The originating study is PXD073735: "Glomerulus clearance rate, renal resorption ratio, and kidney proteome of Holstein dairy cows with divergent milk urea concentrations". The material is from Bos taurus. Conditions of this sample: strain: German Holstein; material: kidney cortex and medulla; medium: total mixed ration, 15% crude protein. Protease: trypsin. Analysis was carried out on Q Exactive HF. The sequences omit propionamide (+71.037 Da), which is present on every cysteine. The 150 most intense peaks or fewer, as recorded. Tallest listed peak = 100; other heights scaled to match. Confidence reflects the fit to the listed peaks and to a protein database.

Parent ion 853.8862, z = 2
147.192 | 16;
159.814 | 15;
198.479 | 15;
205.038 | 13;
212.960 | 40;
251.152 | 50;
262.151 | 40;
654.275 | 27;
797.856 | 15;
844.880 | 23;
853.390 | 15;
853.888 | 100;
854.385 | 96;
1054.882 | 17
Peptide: LHDEKEETAGGYDSR
Certainty: uncertain
Neutral mass: 1705.758 Da
Assigned peaks: 262.151: y_2, 654.275: y_6, 251.152: b_2, 844.880: p-H2O++, 853.888: p++, 854.385: p++ isotope